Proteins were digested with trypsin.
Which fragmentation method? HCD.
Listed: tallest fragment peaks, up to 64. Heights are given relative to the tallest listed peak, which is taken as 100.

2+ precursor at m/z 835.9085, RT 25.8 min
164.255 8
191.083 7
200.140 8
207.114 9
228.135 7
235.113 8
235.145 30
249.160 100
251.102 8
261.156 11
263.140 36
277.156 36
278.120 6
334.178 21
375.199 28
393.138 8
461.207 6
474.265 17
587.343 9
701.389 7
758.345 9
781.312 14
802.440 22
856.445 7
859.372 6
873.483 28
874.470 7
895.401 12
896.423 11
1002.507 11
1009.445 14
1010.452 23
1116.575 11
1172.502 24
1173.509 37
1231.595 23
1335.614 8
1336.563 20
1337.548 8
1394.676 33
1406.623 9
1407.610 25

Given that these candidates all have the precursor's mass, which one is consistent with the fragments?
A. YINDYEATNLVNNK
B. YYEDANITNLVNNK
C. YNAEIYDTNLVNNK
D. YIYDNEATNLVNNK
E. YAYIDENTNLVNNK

D: YIYDNEATNLVNNK. Tally of matched b and y ions: 10 for A, 6 for B, 6 for C, 12 for D and 6 for E.

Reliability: 99%
Explained peaks: 249.160 a2 | 277.156 b2 | 1394.676 y12 | 873.483 y8 | 375.199 y3 | 1231.595 y11 | 802.440 y7 | 474.265 y4 | 781.312 b6-NH3 | 1116.575 y10 | 261.156 y2 | 1002.507 y9 | 587.343 y5 | 200.140 int NL-CO | 393.138 int YDN | 856.445 y8-NH3 | 228.135 int NL | 701.389 y6